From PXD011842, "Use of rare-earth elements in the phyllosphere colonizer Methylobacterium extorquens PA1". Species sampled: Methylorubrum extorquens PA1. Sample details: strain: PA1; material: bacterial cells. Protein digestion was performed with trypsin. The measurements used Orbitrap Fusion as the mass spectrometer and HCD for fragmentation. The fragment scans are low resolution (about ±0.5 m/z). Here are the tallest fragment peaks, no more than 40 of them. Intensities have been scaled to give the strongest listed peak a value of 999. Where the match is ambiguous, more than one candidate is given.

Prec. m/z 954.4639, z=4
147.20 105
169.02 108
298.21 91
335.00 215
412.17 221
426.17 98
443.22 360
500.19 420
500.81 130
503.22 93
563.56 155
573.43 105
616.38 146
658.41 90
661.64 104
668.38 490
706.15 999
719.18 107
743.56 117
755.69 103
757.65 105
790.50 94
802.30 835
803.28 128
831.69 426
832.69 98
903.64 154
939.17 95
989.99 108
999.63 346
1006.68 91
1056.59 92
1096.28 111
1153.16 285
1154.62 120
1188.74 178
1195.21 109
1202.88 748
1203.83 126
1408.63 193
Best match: SQESSREVTTGSVNKAPSSNSGNVPAENPAYPQPAQK via the M+1 peak (80%)
What each peak is: y(1) 147.20; y(6)^2+ 335.00; y(4) 443.22; y(9)^2+ 500.19; b(9)^2+ 503.22; b(18)^3+ or b(12)-H2O^2+ 616.38; b(6)-NH3 658.41; y(6) 668.38; y(13)^2+ 706.15; y(14)^2+ 755.69; b(24)^3+ 802.30; y(7) or b(16)^2+ 831.69; b(8) 903.64; y(9) 999.63; b(22)^2+ 1096.28; b(23)^2+ 1153.16; b(24)^2+ 1202.88; b(28)^2+ 1408.63